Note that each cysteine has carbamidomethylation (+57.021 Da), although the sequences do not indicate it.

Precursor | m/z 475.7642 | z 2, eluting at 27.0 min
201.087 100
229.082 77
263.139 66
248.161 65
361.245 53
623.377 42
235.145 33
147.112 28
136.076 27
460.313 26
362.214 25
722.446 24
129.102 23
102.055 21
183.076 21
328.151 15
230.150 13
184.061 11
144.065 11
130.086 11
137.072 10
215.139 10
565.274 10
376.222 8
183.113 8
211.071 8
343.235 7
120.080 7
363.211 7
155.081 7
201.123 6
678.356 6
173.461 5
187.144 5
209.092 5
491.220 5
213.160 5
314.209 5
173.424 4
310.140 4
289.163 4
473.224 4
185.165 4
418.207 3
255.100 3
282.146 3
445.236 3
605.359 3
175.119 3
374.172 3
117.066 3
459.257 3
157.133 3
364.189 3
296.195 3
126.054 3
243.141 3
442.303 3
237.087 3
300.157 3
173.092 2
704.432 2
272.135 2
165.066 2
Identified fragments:
147.112	y1
248.161	y2
361.245	y3
460.313	y4
623.377	y5
722.446	y6
229.082	b2
328.151	b3
129.102	y1-H2O
130.086	y1-NH3
230.150	y2-H2O
343.235	y3-H2O
442.303	y4-H2O
704.432	y6-H2O
211.071	b2-H2O
310.140	b3-H2O
201.087	a2
300.157	a3
185.165	internal VL-CO
187.144	internal LT-CO
213.160	internal VL
215.139	internal LT
235.145	internal VY-CO
263.139	internal VY
296.195	internal VLT-H2O
314.209	internal VLT
376.222	internal YVL
102.055	immonium E
136.076	immonium Y
Candidate: [+42.0106]-GEVYVLTK [85%]
Modified residues: acetylation on the N-terminus
Elemental formula: C44H71N9O14
Intensity explained: 77%
Backbone bonds with an ion: 6 of 7
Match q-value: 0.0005
Order not fixed by the main ion series: G1-E2

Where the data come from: The sample analysed here came from Fusobacterium nucleatum subsp. nucleatum ATCC 23726. Conditions of this sample: strain: ATCC 23726. Protease: trypsin. Instrument: Orbitrap Fusion, HCD.